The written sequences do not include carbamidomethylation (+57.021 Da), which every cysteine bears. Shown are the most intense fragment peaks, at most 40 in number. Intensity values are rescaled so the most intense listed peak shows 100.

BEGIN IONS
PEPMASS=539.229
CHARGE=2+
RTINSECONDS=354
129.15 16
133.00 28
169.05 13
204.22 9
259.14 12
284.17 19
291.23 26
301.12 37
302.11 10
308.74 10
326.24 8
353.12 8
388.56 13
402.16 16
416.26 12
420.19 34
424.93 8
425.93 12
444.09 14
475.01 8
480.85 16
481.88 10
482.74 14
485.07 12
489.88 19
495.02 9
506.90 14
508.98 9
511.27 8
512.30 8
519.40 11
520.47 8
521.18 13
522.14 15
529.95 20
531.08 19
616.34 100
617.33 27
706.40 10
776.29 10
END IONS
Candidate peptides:
1. EGDCPVQ[+0.9840]SGK | 99%
Calculated mass: 1076.4444 Da; Share of listed intensity explained: 47%; Bond coverage: 7 of 9; Source protein: Kininogen-1 (KNG1, P01042); Species: Homo sapiens; Neutral mass: 1076.443 Da; Residues whose order the peaks leave open: G2-D3, G9-K10
Identified fragments: 129.15 = y1-H2O, 169.05 = b2-H2O, 204.22 = y2, 284.17 = b3-H2O, 291.23 = y3, 308.74 = y6^2, 402.16 = y4-H2O, 420.19 = y4, 444.09 = b4-H2O, 475.01 = y9^2, 519.40 = y5, 616.34 = y6, 617.33 = y6 13C, 776.29 = y7

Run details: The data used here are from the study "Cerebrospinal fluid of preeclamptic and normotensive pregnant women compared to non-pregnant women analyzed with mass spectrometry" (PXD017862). The sample was obtained from Homo sapiens. Sample details: material: cerebrospinal fluid; clinical group: non-pregnant. The peptides come from proteins digested with trypsin. The instrument was Orbitrap Fusion Lumos, and the fragmentation method was HCD. Fragment masses are of low resolution, good to about 0.5 m/z.